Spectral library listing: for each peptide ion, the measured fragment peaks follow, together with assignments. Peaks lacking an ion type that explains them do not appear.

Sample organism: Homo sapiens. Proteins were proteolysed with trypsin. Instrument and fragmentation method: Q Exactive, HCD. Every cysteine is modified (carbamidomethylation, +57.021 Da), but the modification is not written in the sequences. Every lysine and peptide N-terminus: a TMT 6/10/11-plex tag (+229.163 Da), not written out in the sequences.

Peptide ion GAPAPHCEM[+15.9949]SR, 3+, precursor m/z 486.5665
158.093(5.3) y_1-NH3+,
175.119(16.1) y_1+,
230.170(29.3) whole tag,
245.124(2.8) y_2-NH3+,
262.150(2.8) y_2+,
287.193(2.1) b_1+,
330.234(3.8) a_2+,
345.188(10.1) y_3-CH4SO+,
358.229(50.3) b_2+,
380.718(2.6) b_6++,
434.688(4.2) y_7-CH4SO++,
455.281(12.7) b_3+,
460.732(3.6) b_7++,
465.232(13.3) precursor-CH4SO+++,
466.686(2.6) y_7++,
474.230(5.3) y_4-CH4SO+,
498.323(21.8) a_4+,
526.318(100.0) b_4+,
538.225(2.6) y_4+,
634.261(40.4) y_5-CH4SO+,
771.318(20.6) y_6-CH4SO+,
868.372(8.7) y_7-CH4SO+,
1036.463(2.9) y_9-CH4SO+
Confidence in the match: 0.99

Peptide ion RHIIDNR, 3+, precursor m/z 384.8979
158.092(5.8) y_1-NH3+,
175.119(29.5) y_1+,
193.640(3.2) b_1++,
230.170(17.7) whole tag,
253.655(11.8) b_2-NH3++,
262.169(9.9) b_2++,
272.135(30.3) y_2-NH3+,
289.162(100.0) y_2+,
318.710(10.3) b_3++,
375.253(9.4) b_4++,
379.223(3.1) precursor-NH3+++,
387.163(2.3) y_3-NH3+,
404.190(15.0) y_3+,
424.252(2.3) b_5-NH3++,
432.765(28.2) b_5++,
489.788(2.9) b_6++,
500.247(2.4) y_4-NH3+,
506.304(47.3) b_2-NH3+,
517.274(25.4) y_4+,
619.389(7.1) b_3-NH3+,
630.357(9.0) y_5+,
767.414(6.5) y_6+
Confidence in the match: 0.99

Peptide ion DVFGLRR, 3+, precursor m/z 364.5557
120.081(95.2) F immonium,
143.118(6.8) internal GL-CO,
157.108(5.9) y_1-H2O+,
158.092(5.4) y_1-NH3+,
171.113(2.5) internal GL,
175.119(57.9) y_1+,
230.170(25.4) whole tag,
251.166(2.6) y_4++,
314.193(9.3) y_2-NH3+,
316.187(1.9) y_5-NH3++,
324.700(11.9) y_5++,
327.215(1.8) internal GLR,
345.197(100.0) b_1+,
374.235(26.5) y_6++,
416.270(30.8) a_2+,
427.277(9.7) y_3-NH3+,
444.265(60.3) b_2+,
484.298(57.2) y_4-NH3+,
501.324(8.8) y_4+,
563.340(4.0) a_3+,
631.367(21.8) y_5-NH3+,
648.350(12.0) b_4+,
730.435(6.1) y_6-NH3+
Confidence in the match: 0.99

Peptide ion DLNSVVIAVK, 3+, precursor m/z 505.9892
157.133(5.8) internal IA-CO,
185.129(6.6) internal IA,
185.165(10.4) internal VI-CO,
213.160(5.4) internal VI,
230.170(33.9) whole tag,
284.197(2.4) internal VIA,
345.197(22.2) b_1+,
376.276(78.6) y_1+,
430.286(4.6) a_2+,
458.281(20.2) b_2+,
475.344(78.8) y_2+,
544.331(4.0) a_3+,
546.382(88.2) y_3+,
572.325(43.7) b_3+,
631.362(24.6) a_4+,
641.346(49.3) b_4-H2O+,
659.357(100.0) b_4+,
659.465(27.4) y_4+,
730.430(23.8) a_5+,
740.414(21.1) b_5-H2O+,
758.425(70.8) b_5+,
829.502(3.1) a_6+,
857.493(37.3) b_6+,
970.577(1.3) b_7+
Confidence in the match: 0.99